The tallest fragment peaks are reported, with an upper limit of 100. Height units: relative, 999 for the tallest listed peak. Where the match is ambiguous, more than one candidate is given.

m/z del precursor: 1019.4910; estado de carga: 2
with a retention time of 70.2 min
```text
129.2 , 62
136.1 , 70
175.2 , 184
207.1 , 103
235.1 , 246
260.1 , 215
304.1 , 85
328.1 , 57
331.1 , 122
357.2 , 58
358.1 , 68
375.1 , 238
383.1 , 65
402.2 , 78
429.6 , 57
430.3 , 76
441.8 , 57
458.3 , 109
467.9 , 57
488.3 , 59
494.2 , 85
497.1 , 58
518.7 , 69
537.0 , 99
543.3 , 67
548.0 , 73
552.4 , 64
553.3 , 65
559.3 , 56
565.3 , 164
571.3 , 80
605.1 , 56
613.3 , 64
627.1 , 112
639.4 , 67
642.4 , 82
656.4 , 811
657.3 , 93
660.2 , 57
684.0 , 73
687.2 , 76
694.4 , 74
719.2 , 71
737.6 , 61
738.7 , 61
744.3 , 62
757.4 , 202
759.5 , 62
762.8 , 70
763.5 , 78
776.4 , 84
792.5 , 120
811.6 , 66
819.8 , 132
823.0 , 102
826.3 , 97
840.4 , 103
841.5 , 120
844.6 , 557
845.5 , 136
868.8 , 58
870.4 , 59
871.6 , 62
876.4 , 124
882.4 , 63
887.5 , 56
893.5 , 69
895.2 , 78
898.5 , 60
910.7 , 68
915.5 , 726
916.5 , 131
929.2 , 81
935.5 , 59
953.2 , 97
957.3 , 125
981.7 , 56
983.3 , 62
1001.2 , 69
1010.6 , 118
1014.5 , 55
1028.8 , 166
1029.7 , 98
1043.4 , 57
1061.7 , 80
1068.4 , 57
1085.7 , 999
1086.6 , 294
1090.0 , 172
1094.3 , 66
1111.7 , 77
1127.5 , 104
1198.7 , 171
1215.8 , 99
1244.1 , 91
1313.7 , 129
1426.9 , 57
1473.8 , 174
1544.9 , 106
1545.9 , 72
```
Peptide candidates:
#1 YAMQAC(cam)DIGLASTPALAER	50%
#2 YAMQAC(cam)DIGLASTPAIAER	50%
Mass alone cannot separate the I and L versions.
Neutral mass: 2036.967 Da
Annotated peaks (best match):
1085.7  y11
656.4  y6
915.5  y9
844.6  y8
1086.6  y11 iso1
235.1  b2
375.1  y3
757.4  y7
175.2  y1
1473.8  y14
1198.7  y12
1028.8  y10
565.3  b5
845.5  y8 iso1
916.5  y9 iso1
1313.7  y13
458.3  y9²⁺
1544.9  y15
840.4  b7
207.1  a2
1029.7  y10 iso1
953.2  b8
657.3  y6 iso1
494.2  b4
304.1  y2
929.2  y18-H2O²⁺
1545.9  y15 iso1
358.1  y3-NH3
639.4  y6-NH3
543.3  y11²⁺
737.6  y14²⁺
898.5  y9-NH3
935.5  b8-H2O
488.3  y4
357.2  y3-H2O
559.3  y5

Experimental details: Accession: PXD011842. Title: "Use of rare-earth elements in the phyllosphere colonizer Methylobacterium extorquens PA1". The biological source of the sample is Methylorubrum extorquens PA1. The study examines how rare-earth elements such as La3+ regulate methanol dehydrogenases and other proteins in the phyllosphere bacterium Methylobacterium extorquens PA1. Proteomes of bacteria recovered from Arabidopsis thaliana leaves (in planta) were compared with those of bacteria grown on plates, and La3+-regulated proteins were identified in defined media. Enzyme: trypsin. The fragmentation method was HCD, and the measurements were made on Orbitrap Fusion. Fragment tolerance: 0.5 m/z.